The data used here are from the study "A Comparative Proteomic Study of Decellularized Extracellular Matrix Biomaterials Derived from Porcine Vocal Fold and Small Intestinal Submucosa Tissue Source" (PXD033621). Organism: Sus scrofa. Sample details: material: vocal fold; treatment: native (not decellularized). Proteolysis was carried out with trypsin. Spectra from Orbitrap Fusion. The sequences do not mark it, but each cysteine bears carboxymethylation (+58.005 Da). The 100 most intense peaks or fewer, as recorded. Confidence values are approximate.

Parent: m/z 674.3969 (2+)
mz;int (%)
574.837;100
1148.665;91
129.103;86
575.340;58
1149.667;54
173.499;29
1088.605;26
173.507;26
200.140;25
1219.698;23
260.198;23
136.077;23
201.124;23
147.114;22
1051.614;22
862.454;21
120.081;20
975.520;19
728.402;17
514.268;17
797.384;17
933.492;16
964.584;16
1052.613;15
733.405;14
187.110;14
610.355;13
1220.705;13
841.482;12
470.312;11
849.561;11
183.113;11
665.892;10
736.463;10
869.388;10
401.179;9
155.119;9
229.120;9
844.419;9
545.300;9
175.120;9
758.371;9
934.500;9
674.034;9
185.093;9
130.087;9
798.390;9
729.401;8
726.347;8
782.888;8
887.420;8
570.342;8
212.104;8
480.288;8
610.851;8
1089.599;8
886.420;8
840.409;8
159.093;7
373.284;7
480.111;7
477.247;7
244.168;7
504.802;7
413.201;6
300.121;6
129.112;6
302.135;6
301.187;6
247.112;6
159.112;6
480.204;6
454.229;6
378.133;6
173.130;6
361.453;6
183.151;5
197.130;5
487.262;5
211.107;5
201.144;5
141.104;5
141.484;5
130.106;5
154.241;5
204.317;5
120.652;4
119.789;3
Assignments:
mz,ion
129.103,y1-H2O
130.087,y1-NH3
130.106,y1-H2O M+1
136.077,imm(Y)
147.114,y1
173.130,internal SI-CO
183.113,b2-NH3
185.093,internal PS
200.140,b2
201.124,internal SI
201.144,b2 M+1
229.120,internal DL
260.198,y2
300.121,internal PSD
373.284,y3
574.837,y10(2+)
575.340,y10(2+) M+1
610.355,y11(2+)
665.892,precursor-NH3(2+)
736.463,y6
758.371,b7-NH3
844.419,b8-H2O
964.584,y8
975.520,b9
1051.614,y9
1052.613,y9 M+1
1088.605,b10
1089.599,b10 M+1
1148.665,y10
1149.667,y10 M+1
1219.698,y11
1220.705,y11 M+1
Matches:
1. KAPSDLYSIILK, probability 99%
PTMs: none
Theoretical neutral mass: 1346.7810 Da
Precursor mass error: -1.3 ppm
Explained intensity: 60%
Cleavages seen: 8 of 11
Residues whose order the peaks leave open: D5-L6, Y7-I9